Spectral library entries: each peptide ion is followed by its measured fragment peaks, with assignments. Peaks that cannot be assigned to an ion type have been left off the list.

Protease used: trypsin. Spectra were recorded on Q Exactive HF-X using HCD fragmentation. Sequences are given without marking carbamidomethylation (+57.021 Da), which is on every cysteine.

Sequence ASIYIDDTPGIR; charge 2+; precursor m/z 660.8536
BEGIN PEAKS
mz 131.084 abund 0.04 a2
mz 136.078 abund 0.38 Imm-Y
mz 143.120 abund 0.04 internal GI-CO
mz 158.095 abund 0.06 y1-NH3
mz 159.079 abund 0.10 b2
mz 171.115 abund 0.07 internal GI
mz 173.132 abund 0.06 internal SI-CO
mz 175.122 abund 0.18 y1
mz 181.100 abund 0.03 internal TP-H2O
mz 199.111 abund 0.28 internal TP
mz 201.126 abund 0.03 internal SI
mz 244.169 abund 0.04 a3
mz 249.163 abund 0.45 internal IY-CO
mz 254.153 abund 0.81 b3-H2O
mz 272.164 abund 0.36 b3
mz 277.158 abund 0.25 internal IY
mz 345.226 abund 0.04 y3
mz 364.191 abund 0.05 internal SIY
mz 392.187 abund 0.04 internal YID
mz 407.235 abund 0.16 a4
mz 417.219 abund 0.06 b4-H2O
mz 425.256 abund 0.08 y4-NH3
mz 435.230 abund 0.20 b4
mz 442.284 abund 0.28 y4
mz 543.332 abund 0.53 y5
mz 658.361 abund 0.29 y6
mz 755.376 abund 0.04 y7-H2O
mz 773.389 abund 1.00 y7
mz 868.466 abund 0.03 y8-H2O
mz 886.474 abund 0.92 y8
mz 1049.541 abund 0.81 y9
mz 1162.627 abund 0.05 y10
END PEAKS
Certainty: 99%